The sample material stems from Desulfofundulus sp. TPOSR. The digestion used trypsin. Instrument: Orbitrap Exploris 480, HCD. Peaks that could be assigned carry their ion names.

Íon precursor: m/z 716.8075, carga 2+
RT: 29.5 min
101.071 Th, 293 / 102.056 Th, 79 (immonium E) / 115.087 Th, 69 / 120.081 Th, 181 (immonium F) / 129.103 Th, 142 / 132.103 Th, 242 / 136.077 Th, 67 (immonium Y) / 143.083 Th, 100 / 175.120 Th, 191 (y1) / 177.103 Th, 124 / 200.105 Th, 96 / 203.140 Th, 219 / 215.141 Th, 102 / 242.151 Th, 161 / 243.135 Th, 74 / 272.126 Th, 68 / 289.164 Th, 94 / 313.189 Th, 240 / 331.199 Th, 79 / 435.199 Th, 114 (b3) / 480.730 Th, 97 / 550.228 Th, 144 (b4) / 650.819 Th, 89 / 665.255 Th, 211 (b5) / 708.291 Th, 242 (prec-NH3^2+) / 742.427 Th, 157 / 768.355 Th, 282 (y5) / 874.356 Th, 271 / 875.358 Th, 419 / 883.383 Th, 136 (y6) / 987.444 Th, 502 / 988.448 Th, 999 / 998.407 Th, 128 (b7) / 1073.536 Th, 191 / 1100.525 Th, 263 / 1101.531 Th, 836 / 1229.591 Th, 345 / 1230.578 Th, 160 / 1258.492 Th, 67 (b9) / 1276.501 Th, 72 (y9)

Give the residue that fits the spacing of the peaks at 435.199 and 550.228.
Observed difference: 115.029. Matching residue: aspartate (D). Residue mass: 115.027.

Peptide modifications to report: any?
None to report.

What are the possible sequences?
#1 RYDDDWFMER (confidence 0.99)